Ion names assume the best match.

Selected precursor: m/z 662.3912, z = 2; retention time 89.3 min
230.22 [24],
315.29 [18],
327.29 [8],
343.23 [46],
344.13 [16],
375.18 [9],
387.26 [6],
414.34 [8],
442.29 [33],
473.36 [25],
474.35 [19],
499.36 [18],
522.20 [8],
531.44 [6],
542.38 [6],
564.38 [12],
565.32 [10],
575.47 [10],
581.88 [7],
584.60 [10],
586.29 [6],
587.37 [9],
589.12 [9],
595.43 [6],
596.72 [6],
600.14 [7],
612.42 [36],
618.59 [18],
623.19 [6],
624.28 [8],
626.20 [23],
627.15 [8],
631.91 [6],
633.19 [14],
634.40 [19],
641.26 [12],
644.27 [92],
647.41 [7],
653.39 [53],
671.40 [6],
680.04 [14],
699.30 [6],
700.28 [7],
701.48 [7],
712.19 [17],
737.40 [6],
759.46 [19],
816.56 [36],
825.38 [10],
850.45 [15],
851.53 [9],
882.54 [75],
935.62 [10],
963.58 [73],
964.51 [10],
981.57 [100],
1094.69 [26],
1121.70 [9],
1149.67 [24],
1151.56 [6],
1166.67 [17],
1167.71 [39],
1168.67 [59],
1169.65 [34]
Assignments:
ion	m/z
y4	565.32
y6 +LF	825.38
y7 +G	882.54
y8 +V	981.57
b1 +(+229.16)-L	343.23
b2 +V	442.29
b3 +G	499.36
b4 +L	612.42
b5 +F	759.46
b6 +G	816.56
b7 +F	963.58
b8 +W	1149.67
b4-17	595.43
a1	315.29
a2	414.34
a7	935.62
a8	1121.70
precursor-18^2	653.39
Match: (+229.16)-LVGLFGFWR (0.99)
Theoretical neutral mass: 1322.7702 Da
Error: -1.8 ppm
Backbone bonds with an ion: 8 of 8
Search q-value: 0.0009
From protein: Pro-Pol-dUTPase polyprotein (pro-pol-dUTPase, V9H0W7)
Protein positions: 393-401

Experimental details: The specimen is from Mus musculus. Recorded for this sample: strain: embryonic stem cells; material: cells; extract: CAPTURE2.0 biotin pull-down (biotinylated dCas9 with MIR-targeting sgRNAs). The digesting enzyme was trypsin. Fragmentation by CID; spectra measured on Orbitrap Eclipse. Fragment m/z values are accurate only to about 0.5.